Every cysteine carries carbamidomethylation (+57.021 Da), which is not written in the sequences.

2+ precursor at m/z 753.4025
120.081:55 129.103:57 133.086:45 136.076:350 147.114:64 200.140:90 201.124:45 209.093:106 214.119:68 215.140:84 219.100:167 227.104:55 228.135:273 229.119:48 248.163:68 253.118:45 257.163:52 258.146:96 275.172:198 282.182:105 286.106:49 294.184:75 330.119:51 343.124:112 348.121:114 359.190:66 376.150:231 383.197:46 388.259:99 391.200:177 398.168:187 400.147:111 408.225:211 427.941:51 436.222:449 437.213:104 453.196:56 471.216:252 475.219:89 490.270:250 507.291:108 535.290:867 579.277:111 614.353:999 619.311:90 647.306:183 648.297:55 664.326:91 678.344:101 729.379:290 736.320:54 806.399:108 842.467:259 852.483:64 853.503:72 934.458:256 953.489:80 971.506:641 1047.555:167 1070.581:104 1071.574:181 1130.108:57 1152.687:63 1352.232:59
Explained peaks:
y1 +K: 147.114
y2 +Q: 275.172
y3 +I: 388.259
y5 +PE: 614.353
y6 +D: 729.379
y7 +I: 842.467
y8 +E: 971.506
y9 +V: 1070.581
b2 +[-17.0265]-QP: 209.093
b4 +LN: 436.222
b5 +V: 535.290
b6 +E: 664.326
y1-H2O: 129.103
y2-H2O: 257.163
y2-NH3: 258.146
y8-H2O: 953.489
b6-NH3: 647.306
a3: 294.184
a4: 408.225
a5: 507.291
int LN-CO: 200.140
int VE-CO: 201.124
int NV: 214.119
int PE: 227.104
int LN: 228.135
int VE: 229.119
Best candidate: [-17.0265]-QPLNVEIDPEIQK
Estimated confidence: 99%
Modifications: cyclisation to pyroglutamate on the N-terminus
Chemical formula: C67H108N16O23
Monoisotopic mass: 1504.7773 Da
Intensity explained: 57%
Protein: Keratin, type II cytoskeletal 1 (KRT1, P04264)
Protein positions: 163-175
Taxon: Homo sapiens
Precursor neutral mass: 1504.790 Da

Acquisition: The biological material was derived from Homo sapiens. Fragmentation type: HCD.